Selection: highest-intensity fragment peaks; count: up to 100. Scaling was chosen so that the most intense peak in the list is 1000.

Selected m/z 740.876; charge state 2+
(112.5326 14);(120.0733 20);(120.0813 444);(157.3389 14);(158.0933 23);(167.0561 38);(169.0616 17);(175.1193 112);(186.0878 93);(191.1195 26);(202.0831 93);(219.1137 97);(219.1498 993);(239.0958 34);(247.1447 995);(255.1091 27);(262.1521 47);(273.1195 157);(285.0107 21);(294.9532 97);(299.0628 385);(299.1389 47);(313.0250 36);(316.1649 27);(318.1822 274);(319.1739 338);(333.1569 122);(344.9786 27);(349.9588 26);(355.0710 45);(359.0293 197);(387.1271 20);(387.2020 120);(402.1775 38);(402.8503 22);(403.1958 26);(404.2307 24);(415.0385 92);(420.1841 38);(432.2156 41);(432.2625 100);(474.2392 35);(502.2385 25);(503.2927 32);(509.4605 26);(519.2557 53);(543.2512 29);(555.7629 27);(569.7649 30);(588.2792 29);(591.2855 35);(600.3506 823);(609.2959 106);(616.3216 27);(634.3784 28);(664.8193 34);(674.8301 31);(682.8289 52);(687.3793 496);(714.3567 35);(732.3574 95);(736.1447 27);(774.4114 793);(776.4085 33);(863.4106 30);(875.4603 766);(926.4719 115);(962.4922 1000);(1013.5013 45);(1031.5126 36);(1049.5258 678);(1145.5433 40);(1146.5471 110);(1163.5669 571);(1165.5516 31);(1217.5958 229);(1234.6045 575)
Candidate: VFANSSTSSPALGSR
P(correct): 99%
Modified residues: none; Calculated mass: 1479.7318 Da; Bond coverage: 12 of 14; Species: Homo sapiens; Stretches of unproven order: V1-F2, A11-L12
Annotation: 120.0813: F immonium; 158.0933: y(1)-NH3+; 175.1193: y(1)+; 186.0878: AN internal; 191.1195: FA-CO internal; 202.0831: NS internal; 219.1137: FA internal; 219.1498: a(2)+; 247.1447: b(2)+; 255.1091: ANS-H2O internal; 262.1521: y(2)+; 273.1195: ANS internal; 318.1822: b(3)+; 319.1739: y(3)+; 333.1569: FAN internal; 503.2927: y(5)+; 519.2557: b(5)+; 588.2792: b(6)-H2O+; 600.3506: y(6)+; 609.2959: y(13)-NH3++; 682.8289: y(14)-NH3++; 687.3793: y(7)+; 732.3574: p-NH3++; 774.4114: y(8)+; 875.4603: y(9)+; 962.4922: y(10)+; 1031.5126: y(11)-H2O+; 1049.5258: y(11)+; 1145.5433: b(12)-NH3+; 1146.5471: y(12)-NH3+; 1163.5669: y(12)+; 1234.6045: y(13)+

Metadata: Organism(s): Homo sapiens. Fragment ions were generated by HCD.